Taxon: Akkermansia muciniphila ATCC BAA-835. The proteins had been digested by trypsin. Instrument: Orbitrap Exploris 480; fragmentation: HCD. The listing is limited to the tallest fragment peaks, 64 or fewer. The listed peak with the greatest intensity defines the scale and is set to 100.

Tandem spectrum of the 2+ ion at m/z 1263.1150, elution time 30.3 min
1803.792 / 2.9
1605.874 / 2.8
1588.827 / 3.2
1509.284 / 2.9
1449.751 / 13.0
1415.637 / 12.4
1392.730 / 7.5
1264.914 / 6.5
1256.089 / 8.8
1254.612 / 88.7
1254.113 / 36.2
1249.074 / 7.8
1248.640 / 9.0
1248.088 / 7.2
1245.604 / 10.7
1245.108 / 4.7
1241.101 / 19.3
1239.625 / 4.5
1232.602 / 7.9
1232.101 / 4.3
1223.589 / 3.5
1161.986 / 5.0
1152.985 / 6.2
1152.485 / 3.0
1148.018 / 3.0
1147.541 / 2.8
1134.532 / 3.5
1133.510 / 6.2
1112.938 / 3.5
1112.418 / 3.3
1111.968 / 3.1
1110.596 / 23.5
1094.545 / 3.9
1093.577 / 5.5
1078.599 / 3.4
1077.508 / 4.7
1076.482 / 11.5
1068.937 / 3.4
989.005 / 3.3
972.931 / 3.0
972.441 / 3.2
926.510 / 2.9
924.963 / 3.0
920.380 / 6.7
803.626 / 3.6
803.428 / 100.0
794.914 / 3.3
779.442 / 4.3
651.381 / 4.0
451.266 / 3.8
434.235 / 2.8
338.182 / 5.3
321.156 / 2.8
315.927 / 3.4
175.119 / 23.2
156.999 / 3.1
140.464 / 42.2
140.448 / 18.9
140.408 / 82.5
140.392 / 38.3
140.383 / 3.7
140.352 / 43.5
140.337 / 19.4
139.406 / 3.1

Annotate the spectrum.
y(1) (175.119); y(2)-NH3 (321.156); y(2) (338.182); y(3)-NH3 (434.235); y(3) (451.266); y(5) (651.381); y(6) (779.442); y(14)-NH3++ (794.914); y(14)++ (803.428); b(9) (920.380); y(16)++ (924.963); y(7) (926.510); b(19)-H2O++ (972.441); b(19)-NH3++ (972.931); y(17)++ (989.005); b(10) (1076.482); y(9)-NH3 (1093.577); y(9) (1110.596); b(11) (1133.510); prec-H2O++ (1254.113); prec-NH3++ (1254.612); y(12) (1392.730); b(14) (1415.637); y(13) (1449.751); y(14)-NH3 (1588.827); y(14) (1605.874)

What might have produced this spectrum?
MTASGTQQDRGPGQPSFQSLLYR (confidence 99%)